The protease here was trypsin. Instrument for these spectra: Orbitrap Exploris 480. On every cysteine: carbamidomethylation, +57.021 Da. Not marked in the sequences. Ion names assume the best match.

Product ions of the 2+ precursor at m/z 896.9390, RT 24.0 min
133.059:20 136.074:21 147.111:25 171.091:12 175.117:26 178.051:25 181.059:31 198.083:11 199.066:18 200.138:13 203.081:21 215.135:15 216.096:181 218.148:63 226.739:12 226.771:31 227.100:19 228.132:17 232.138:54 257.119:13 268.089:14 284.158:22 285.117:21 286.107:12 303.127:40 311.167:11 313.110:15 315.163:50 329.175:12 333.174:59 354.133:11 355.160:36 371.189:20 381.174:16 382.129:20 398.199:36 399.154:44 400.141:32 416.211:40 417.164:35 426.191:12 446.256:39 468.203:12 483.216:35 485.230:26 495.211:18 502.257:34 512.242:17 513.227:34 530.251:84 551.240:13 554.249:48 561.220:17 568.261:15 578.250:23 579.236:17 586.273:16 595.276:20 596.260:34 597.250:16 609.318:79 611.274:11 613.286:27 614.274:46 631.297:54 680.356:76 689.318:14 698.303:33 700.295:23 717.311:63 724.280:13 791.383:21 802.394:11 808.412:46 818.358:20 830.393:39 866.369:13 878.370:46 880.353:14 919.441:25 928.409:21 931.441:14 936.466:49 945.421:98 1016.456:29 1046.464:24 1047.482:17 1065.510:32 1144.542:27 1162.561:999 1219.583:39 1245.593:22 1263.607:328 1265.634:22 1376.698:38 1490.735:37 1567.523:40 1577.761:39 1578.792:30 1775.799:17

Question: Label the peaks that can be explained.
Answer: 147.111 = y1 +K; 218.148 = y2 +A; 333.174 = y3 +D; 446.256 = y4 +L; 609.318 = y5 +Y; 680.356 = y6 +A; 808.412 = y7 +Q; 936.466 = y8 +Q; 1065.510 = y9 +E; 1162.561 = y10 +P; 1263.607 = y11 +T; 1376.698 = y12 +L; 1490.735 = y13 +N; 1577.761 = y14 +S; 216.096 = b2 +SQ; 303.127 = b3 +S; 417.164 = b4 +N; 530.251 = b5 +L; 631.297 = b6 +T; 200.138 = y2-H2O; 315.163 = y3-H2O; 791.383 = y7-NH3; 919.441 = y8-NH3; 1144.542 = y10-H2O; 1245.593 = y11-H2O; 198.083 = b2-H2O; 199.066 = b2-NH3; 285.117 = b3-H2O; 399.154 = b4-H2O; 400.141 = b4-NH3; 512.242 = b5-H2O; 513.227 = b5-NH3; 613.286 = b6-H2O; 614.274 = b6-NH3; 502.257 = a5; 215.135 = int(LT); 227.100 = int(PE); 228.132 = int(NL); 355.160 = int(PEQ); 416.211 = int(SNLT); 483.216 = int(PEQQ); 554.249 = int(PEQQA); 717.311 = int(PEQQAY); 136.074 = Y immonium

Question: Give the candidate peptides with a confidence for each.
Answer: SQSNLTPEQQAYLDAK
Confidence: 99%